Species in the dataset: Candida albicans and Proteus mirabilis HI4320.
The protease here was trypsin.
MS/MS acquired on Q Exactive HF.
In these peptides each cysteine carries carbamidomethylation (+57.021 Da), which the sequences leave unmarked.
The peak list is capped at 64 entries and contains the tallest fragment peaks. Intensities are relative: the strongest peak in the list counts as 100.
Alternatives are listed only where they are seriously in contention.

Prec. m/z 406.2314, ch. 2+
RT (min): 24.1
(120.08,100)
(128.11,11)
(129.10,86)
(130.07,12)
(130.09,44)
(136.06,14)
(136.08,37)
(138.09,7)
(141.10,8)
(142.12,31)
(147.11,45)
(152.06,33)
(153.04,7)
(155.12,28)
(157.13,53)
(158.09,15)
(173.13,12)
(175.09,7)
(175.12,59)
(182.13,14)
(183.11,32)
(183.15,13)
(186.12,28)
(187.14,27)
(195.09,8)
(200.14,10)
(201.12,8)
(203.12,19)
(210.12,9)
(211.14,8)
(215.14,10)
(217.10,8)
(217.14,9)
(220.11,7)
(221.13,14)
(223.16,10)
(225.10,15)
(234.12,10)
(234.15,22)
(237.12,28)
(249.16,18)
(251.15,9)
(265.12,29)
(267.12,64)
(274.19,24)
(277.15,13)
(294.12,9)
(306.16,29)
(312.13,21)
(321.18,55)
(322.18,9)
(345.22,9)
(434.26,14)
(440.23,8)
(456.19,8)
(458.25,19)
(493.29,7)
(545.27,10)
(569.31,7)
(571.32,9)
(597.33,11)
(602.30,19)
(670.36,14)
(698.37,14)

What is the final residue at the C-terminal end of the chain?
That is lysine (K).

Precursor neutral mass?
Taking the proton mass 1.00728 off the m/z and then multiplying by 2 gives 810.448 Da.

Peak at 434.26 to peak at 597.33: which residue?
The residue matching the gap of 163.07 is tyrosine (Y), residue mass 163.06.

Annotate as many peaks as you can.
y1-18: 129.10
y1-17: 130.09
immonium Y: 136.08
y1: 147.11
a2: 187.14
b2: 215.14
y2: 234.15
y3: 321.18
y4: 434.26
y5: 597.33
y6: 698.37

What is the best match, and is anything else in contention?
1. ITYISSK (confidence 0.99)